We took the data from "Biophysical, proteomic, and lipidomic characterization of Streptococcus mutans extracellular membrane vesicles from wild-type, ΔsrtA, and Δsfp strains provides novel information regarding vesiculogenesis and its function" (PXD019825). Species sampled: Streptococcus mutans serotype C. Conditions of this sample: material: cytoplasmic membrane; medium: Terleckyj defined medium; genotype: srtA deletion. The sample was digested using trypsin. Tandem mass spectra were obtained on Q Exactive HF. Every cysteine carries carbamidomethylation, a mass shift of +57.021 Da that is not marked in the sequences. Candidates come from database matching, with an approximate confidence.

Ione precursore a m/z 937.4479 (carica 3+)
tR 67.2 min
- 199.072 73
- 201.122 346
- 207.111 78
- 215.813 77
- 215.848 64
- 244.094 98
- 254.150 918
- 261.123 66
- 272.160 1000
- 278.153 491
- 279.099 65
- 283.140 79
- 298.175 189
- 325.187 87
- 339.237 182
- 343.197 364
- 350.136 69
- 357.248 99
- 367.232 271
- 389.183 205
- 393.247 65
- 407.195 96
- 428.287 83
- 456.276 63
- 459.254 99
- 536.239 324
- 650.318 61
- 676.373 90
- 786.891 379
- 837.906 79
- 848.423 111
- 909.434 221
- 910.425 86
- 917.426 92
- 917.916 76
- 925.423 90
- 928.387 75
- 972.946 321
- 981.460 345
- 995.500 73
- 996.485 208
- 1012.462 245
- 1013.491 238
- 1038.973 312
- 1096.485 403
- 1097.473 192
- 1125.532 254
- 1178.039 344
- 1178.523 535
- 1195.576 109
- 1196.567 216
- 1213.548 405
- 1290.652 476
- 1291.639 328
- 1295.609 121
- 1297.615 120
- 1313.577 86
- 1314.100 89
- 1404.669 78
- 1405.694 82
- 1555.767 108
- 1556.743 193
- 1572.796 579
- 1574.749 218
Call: LASLAYDDQCTPANPRQPYIEEMK
Match confidence: 90%
Also possible: n/a
Intensity explained: 64%
Backbone bonds with an ion: 15 of 23
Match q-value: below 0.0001
Protein match: Aldehyde-alcohol dehydrogenase (adhE, A0AAX1K2M4)
Species: Streptococcus mutans
Measured neutral mass: 2809.322 Da
Annotation:
278.153 y2+
407.195 y3+
536.239 y4+
909.434 y7+
1290.652 y10+
1404.669 y11+
1572.796 y13+
786.891 y13++
917.426 y15++
981.460 y16++
1038.973 y17++
1096.485 y18++
1178.039 y19++
1213.548 y20++
1313.577 y22++
272.160 b3+
456.276 b5+
261.123 y2-NH3+
389.183 y3-H2O+
1555.767 y13-NH3+
972.946 y16-NH3++
254.150 b3-H2O+
367.232 b4-H2O+
428.287 a5+
201.122 SL internal
244.094 DQ internal
279.099 YD internal
283.140 PAN internal
343.197 ASLA internal
350.136 AYD internal